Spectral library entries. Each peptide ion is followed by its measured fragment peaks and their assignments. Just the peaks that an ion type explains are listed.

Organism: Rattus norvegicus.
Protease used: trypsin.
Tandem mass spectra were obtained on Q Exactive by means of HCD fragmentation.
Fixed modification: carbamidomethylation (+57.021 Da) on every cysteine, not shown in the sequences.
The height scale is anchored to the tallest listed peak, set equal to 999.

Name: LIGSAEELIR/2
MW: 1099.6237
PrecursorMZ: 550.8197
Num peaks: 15
158.093 40 y1-17
159.077 43 int. SA
171.113 37 int. IG
175.119 252 y1
199.181 646 a2
227.175 119 b2
284.197 26 b3
288.204 30 y2
530.326 53 y4
659.373 49 y5
730.412 88 y6
817.447 80 y7
856.448 50 y8-18
874.461 999 y8
987.541 93 y9
Reliability: 0.99

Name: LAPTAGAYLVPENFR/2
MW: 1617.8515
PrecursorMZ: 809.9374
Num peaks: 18
158.093 103 y1-17
175.119 238 y1
252.134 234 int. APT-18
270.144 181 int. APT
326.170 95 int. VPE
327.166 127 int. PTAG
398.201 186 int. PTAGA
561.265 137 int. PTAGAY
645.299 127 y5-17
662.323 999 y5
717.876 110 y13^2+
761.393 493 y6
874.473 513 y7
1037.542 464 y8
1108.563 169 y9
1165.592 511 y10
1236.637 348 y11
1337.674 157 y12
Reliability: 0.99

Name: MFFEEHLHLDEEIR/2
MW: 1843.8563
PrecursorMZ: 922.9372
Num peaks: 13
175.119 637 y1
251.121 286 a2
279.116 243 b2
288.202 466 y2
546.285 246 y4
661.312 233 y5
774.399 482 y6
821.334 210 b6
911.454 999 y7
914.431 284 precursor-17^2+
934.424 272 b7
1024.532 623 y8
1161.589 402 y9
Reliability: 0.99